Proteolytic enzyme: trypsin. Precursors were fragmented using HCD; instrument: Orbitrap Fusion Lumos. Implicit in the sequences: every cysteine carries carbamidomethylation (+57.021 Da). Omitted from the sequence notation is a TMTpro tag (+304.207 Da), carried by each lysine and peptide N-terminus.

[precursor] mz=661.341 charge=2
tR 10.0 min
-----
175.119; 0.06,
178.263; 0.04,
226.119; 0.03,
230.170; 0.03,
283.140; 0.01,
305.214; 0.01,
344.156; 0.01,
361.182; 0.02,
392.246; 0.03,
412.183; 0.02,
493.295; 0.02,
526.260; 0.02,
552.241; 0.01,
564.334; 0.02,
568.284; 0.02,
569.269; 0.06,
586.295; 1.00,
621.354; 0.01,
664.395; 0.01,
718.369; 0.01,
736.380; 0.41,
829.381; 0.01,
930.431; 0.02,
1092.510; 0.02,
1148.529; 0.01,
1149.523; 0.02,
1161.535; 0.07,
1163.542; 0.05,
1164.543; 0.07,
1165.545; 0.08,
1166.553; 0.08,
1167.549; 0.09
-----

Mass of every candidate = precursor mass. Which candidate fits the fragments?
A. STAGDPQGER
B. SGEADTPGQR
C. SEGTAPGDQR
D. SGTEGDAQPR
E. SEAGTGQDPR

Choice A, STAGDPQGER.

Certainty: 0.99
Matched peaks: 175.119 y1 | 226.119 int(PQ) | 283.140 int(PQG) | 305.214 cleaved tag | 344.156 y3-NH3 | 361.182 y3 | 392.246 b1 | 412.183 int(PQGE) | 493.295 b2 | 564.334 b3 | 568.284 y5-H2O | 569.269 y5-NH3 | 586.295 y5 | 621.354 b4 | 718.369 b5-H2O | 736.380 b5 | 829.381 y8 | 930.431 y9